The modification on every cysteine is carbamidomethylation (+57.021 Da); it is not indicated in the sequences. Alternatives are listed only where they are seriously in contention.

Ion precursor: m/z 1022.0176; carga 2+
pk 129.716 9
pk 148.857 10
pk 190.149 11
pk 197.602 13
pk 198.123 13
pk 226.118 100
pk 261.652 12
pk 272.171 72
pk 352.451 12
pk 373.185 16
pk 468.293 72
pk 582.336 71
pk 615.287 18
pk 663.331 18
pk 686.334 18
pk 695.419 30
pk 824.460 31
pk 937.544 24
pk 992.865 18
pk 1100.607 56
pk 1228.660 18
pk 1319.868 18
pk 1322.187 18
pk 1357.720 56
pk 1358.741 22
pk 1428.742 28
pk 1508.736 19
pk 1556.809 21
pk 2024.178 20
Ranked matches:
1) PQFNQAEQYLEINPVPR	0.99
Modifications: none; Theoretical neutral mass: 2042.0221 Da; Precursor mass error: -0.7 ppm; Share of listed intensity explained: 74%; Bond coverage: 13 of 16
Ions assigned: {"198.12": "a2", "226.12": "b2", "272.17": "y2", "373.19": "b3", "468.29": "y4", "582.34": "y5", "615.29": "b5", "695.42": "y6", "824.46": "y7", "937.54": "y8", "1100.61": "y9", "1228.66": "y10", "1357.72": "y11", "1428.74": "y12", "1556.81": "y13"}

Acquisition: In terms of species, the sample is from Homo sapiens. Fragmentation = HCD.